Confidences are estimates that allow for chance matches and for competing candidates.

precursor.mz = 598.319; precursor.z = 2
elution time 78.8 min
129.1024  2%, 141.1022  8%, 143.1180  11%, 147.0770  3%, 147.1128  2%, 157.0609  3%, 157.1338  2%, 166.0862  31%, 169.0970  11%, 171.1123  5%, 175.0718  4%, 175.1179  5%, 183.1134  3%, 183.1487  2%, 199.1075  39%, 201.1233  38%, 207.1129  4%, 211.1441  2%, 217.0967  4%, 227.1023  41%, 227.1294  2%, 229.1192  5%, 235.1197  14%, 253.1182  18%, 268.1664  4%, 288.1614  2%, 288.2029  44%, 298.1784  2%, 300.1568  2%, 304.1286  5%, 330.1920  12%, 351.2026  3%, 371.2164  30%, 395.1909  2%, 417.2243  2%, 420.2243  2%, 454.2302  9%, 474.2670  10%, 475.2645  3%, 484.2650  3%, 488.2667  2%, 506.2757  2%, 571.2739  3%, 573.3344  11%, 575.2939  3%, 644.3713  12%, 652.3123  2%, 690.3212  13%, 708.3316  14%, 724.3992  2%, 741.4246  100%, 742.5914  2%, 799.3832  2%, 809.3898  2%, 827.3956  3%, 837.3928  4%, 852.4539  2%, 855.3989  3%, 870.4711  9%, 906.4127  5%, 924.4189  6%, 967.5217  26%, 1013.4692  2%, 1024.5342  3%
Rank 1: DLPEPAVADLR
Confidence: 99%
Chemical formula: C52H86N14O18; Calculated mass: 1194.6245 Da; Explained intensity: 70%; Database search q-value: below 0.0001
What each peak is:
175.1179  y1
288.2029  y2
474.2670  y4
573.3344  y5
644.3713  y6
741.4246  y7
371.2164  y7^2+
870.4711  y8
967.5217  y9
484.2650  y9^2+
229.1192  b2
724.3992  y7-NH3
852.4539  y8-H2O
475.2645  y9-H2O^2+
201.1233  a2
298.1784  a3
141.1022  int PA-CO
143.1180  int AV-CO
169.0970  int PA
171.1123  int AV
183.1487  int LP-CO
199.1075  int PE-CO
211.1441  int LP
227.1023  int PE
268.1664  int PAV
395.1909  int PEPA
454.2302  int PAVAD
Probable co-eluting peptide: IADVFGPGMYK/2 at m/z 599.30, with y1 147.1128, b3 300.1568, y6 652.3123, y7 799.3832, y9 1013.4692

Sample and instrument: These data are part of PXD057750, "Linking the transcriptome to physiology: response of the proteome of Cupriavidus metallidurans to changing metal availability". The biological source of the sample is Cupriavidus metallidurans CH34. Experimental condition: medium: Tris-buffered mineral salt medium with sodium gluconate. Digested with trypsin. Instrument = Orbitrap Exploris 480; fragmentation = HCD.